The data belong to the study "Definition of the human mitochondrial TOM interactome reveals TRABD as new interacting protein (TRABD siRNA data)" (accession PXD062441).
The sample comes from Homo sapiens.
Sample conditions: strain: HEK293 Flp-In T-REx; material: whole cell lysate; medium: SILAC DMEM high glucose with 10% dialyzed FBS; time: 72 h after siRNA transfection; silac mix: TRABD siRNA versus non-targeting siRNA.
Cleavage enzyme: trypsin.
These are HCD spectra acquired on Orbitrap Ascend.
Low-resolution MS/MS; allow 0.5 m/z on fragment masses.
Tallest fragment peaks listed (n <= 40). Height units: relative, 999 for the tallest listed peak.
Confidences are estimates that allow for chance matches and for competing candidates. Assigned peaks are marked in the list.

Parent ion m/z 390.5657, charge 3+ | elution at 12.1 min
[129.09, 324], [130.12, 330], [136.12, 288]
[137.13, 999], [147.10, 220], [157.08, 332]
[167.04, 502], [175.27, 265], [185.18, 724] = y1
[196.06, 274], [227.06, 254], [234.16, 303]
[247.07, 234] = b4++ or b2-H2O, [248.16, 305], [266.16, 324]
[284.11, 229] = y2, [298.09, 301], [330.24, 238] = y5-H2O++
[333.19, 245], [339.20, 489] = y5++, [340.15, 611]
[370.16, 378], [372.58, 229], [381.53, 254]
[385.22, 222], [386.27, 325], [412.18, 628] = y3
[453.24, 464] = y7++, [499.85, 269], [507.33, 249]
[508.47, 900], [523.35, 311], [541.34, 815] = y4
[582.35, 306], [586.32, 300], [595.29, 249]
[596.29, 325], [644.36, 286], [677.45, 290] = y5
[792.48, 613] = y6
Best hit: K(+8.01)QLDK(+8.01)EQVR(+10.01) (0.99)
PTMs: a heavy SILAC label on K1, a heavy SILAC label on K5 and a heavy SILAC label on R9; Theoretical neutral mass: 1168.6774 Da; Mass error: -1.8 ppm; Explained intensity: 31%; Backbone bonds with an ion: 7 of 8; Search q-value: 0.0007; Measured neutral mass: 1168.675 Da